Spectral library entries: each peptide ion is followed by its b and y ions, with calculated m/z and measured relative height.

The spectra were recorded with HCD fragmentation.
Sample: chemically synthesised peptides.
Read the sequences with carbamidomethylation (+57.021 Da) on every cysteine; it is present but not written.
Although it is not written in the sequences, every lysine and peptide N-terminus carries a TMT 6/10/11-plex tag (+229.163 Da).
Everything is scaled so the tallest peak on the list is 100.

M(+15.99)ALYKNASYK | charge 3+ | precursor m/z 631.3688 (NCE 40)
```
376.276|96 (y(1)),
377.206|24 (b(1)),
448.243|13 (b(2)),
539.339|71 (y(2)),
561.327|9 (b(3)),
584.858|34 (y(6)^2+),
598.349|6 (b(6)^2+),
626.371|100 (y(3)),
633.868|3 (b(7)^2+),
666.390|43 (y(7)^2+),
697.408|58 (y(4)),
722.932|43 (y(8)^2+),
724.390|5 (b(4)),
758.450|95 (y(9)^2+),
811.451|74 (y(5)),
1168.709|9 (y(6)),
1331.772|6 (y(7)),
1444.856|9 (y(8))
```

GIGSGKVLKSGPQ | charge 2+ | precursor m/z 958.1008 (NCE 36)
```
244.129|4 (y(2)),
287.192|6 (b(1)),
400.276|5 (b(2)),
457.297|2 (b(3)),
479.808|1 (b(6)^2+),
529.342|2 (b(7)^2+),
544.329|2 (b(4)),
585.884|2 (b(8)^2+),
686.440|1 (y(9)^2+),
745.441|6 (y(5)),
758.467|4 (y(11)^2+),
764.513|14 (b(9)^2+),
808.029|9 (b(10)^2+),
815.009|2 (y(12)^2+),
836.540|12 (b(11)^2+),
858.525|5 (y(6)),
885.066|2 (b(12)^2+),
958.609|100 (b(6)),
1057.677|6 (b(7)),
1170.761|5 (b(8)),
1371.872|3 (y(9)),
1458.904|2 (y(10)),
1515.926|2 (y(11))
```

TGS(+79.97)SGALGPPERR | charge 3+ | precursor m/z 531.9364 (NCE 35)
```
175.119|100 (y(1)),
279.161|4 (y(4)^2+),
327.688|57 (y(5)^2+),
331.218|28 (b(1)),
356.198|61 (y(6)^2+),
388.239|4 (b(2)),
412.741|28 (y(7)^2+),
448.259|11 (y(8)^2+),
460.263|2 (y(3)),
476.770|11 (y(9)^2+),
520.286|50 (y(10)^2+),
557.315|20 (y(4)),
654.368|20 (y(5)),
699.291|11 (b(5)),
711.390|20 (y(6)),
770.328|22 (b(6)),
824.474|4 (y(7)),
883.412|4 (b(7)),
940.434|4 (b(8)),
1263.582|2 (y(12))
```

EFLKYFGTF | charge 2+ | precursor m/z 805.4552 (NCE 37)
```
166.086|10 (y(1)),
267.134|9 (y(2)),
324.155|2 (y(3)),
359.213|78 (b(1)),
488.815|92 (b(4)^2+),
506.281|71 (b(2)),
570.347|100 (b(5)^2+),
619.365|57 (b(3)),
643.881|84 (b(6)^2+),
672.392|84 (b(7)^2+),
722.916|43 (b(8)^2+),
976.623|15 (b(4)),
991.545|37 (y(6)),
1104.629|33 (y(7)),
1139.687|7 (b(5)),
1251.698|42 (y(8)),
1286.755|6 (b(6)),
1343.776|3 (b(7))
```

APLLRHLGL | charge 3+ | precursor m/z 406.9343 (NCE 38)
```
132.102|19 (y(1)),
189.123|13 (y(2)),
301.207|61 (b(1)),
302.207|6 (y(3)),
390.768|100 (b(5)^2+),
398.260|6 (b(2)),
439.266|2 (y(4)),
459.298|49 (b(6)^2+),
459.798|19 (y(8)^2+),
511.344|23 (b(3)),
515.840|5 (b(7)^2+),
544.351|8 (b(8)^2+),
595.367|9 (y(5)),
624.428|16 (b(4)),
708.452|8 (y(6)),
780.529|10 (b(5)),
821.536|2 (y(7)),
918.588|1 (y(8))
```